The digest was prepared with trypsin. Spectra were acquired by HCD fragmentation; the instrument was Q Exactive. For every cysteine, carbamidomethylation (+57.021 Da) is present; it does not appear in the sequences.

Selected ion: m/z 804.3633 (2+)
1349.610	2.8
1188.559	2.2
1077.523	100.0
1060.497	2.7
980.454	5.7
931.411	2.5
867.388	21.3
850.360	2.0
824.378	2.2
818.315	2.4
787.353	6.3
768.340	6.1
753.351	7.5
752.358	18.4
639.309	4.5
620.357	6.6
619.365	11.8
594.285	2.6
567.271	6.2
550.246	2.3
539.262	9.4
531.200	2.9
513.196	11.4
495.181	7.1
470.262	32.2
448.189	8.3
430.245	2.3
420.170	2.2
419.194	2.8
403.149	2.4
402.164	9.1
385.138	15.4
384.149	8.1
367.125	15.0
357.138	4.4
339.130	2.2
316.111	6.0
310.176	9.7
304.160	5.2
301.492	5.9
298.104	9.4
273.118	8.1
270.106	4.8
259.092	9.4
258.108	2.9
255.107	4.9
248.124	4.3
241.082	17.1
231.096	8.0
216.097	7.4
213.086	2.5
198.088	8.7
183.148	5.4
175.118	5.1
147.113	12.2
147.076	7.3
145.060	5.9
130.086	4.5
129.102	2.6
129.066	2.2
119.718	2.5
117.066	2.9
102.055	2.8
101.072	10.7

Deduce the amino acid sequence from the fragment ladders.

The 2+ precursor at m/z 804.3633 corresponds to a neutral mass of 1606.712 Da.

y series from the C-terminal end, starting value H2O + H+ (19.018):
y1 147.113: +128.095 = K
y2 310.176: +163.063 = Y
y4 567.271: +257.095 = possibly C(+57.02) + P, or E + Q (order not shown)
y6 752.358: +185.087 = possibly A + N, or G + Q (order not shown)
y7 867.388: +115.030 = D
y8 980.454: +113.066 = L/I
y9 1077.523: +97.069 = P
Delta (MH+ - last y): 530.20 = unidentified residues

Reading the b ions from the N-terminus, with a proton (1.007) as the start:
b2 259.092: +258.085 = tentatively E + E
b3 316.111: +57.019 = G
b4 403.149: +87.038 = S
b5 531.200: +128.051 = Q

The steps fix <258.085>GSQPLD<185.087><257.095>YK, where a mass stands for residues that they leave open. Read L as L or I.

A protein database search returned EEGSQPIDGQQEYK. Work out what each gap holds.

258.085 = EE (calculated 258.085)
185.087 = GQ (calculated 185.080)
257.095 = QE (calculated 257.101)
Calculated mass 1606.711 Da; observed 1606.712 Da.

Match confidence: 0.99
Annotated peaks: 147.113 (y1) | 310.176 (y2) | 567.271 (y4) | 752.358 (y6) | 867.388 (y7) | 980.454 (y8) | 1077.523 (y9) | 539.262 (y9++) | 1349.610 (y12) | 259.092 (b2) | 316.111 (b3) | 403.149 (b4) | 531.200 (b5) | 129.102 (y1-H2O) | 130.086 (y1-NH3) | 550.246 (y4-NH3) | 850.360 (y7-NH3) | 1060.497 (y9-NH3) | 1188.559 (y10-NH3) | 594.285 (y10-H2O++) | 241.082 (b2-H2O) | 298.104 (b3-H2O) | 385.138 (b4-H2O) | 513.196 (b5-H2O) | 102.055 (a1) | 231.096 (a2) | 117.066 (int(GS-CO)) | 145.060 (int(GS)) | 198.088 (int(SQ-H2O)) | 216.097 (int(SQ)) | 255.107 (int(GSQ-H2O)) | 258.108 (int(QE)) | 273.118 (int(GSQ)) | 402.164 (int(EGSQ)) | 639.309 (int(PIDGQQ)) | 101.072 (imm. Q)